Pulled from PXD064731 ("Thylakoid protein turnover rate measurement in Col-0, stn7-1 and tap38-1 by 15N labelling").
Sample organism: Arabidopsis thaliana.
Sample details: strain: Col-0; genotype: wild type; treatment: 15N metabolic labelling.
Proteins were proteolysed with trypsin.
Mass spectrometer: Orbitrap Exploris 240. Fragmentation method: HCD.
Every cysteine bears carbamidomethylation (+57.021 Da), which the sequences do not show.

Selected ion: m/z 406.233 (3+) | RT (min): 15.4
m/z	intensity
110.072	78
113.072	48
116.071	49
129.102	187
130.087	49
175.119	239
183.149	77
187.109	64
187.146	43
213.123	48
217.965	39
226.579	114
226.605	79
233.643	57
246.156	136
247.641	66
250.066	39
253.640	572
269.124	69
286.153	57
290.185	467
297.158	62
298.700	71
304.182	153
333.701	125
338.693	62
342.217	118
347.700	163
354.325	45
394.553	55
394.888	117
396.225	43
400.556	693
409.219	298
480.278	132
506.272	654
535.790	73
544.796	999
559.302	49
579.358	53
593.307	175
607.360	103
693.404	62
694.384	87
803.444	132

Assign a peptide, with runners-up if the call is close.
KERPLSPYAR (prob. 99%)

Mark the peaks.
- y1, 175.119
- y2, 246.156
- y3, 409.219
- y4, 506.272
- y4(2+), 253.640
- y5, 593.307
- y5(2+), 297.158
- y7, 803.444
- y8(2+), 480.278
- y9(2+), 544.796
- y9-H2O(2+), 535.790
- b4-NH3(2+), 247.641
- b5-NH3, 607.360
- b5-NH3(2+), 304.182
- b6-H2O, 693.404
- b6-NH3, 694.384
- b6-NH3(2+), 347.700
- b7-NH3(2+), 396.225
- prec-NH3(3+), 400.556
- int(ER), 286.153

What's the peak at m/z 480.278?
The peak at m/z 480.278 comes from y8(2+), that is, the last 8 residues (RPLSPYAR), charge 2+.

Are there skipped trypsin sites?
1 in total, after K1.